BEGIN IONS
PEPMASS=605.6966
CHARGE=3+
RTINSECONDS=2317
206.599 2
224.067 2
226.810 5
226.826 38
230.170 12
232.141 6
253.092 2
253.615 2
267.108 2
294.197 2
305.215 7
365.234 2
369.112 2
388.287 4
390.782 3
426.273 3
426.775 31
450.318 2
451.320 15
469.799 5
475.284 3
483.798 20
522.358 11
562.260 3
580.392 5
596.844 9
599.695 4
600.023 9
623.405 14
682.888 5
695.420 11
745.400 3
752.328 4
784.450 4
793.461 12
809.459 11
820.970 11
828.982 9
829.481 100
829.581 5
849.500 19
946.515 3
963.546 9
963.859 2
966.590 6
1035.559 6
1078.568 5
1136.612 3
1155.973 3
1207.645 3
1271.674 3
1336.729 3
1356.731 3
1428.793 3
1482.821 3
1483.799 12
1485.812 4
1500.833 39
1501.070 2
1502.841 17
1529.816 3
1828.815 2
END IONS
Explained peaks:
ion	m/z
y1	451.320
y2	522.358
y3	623.405
y5	849.500
y6	963.546
y7	1078.568
b2²⁺	426.775
b3	966.590
b3²⁺	483.798
b5²⁺	596.844
b7²⁺	682.888
y6-NH3	946.515
b3-NH3²⁺	475.284
parent-H2O³⁺	599.695
parent-NH3³⁺	600.023
intact tag	305.215
Call: (+304.21)-K(+304.21)DNPETAK(+304.21) (prob. 0.99)
Calculated monoisotopic mass: 1814.0719 Da | Mass error: -2.2 ppm | Intensity explained: 31% | Bonds covered: 6 of 7 | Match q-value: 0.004 | Measured neutral mass: 1814.068 Da

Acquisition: enzyme=trypsin. Instrument used: Orbitrap Fusion Lumos.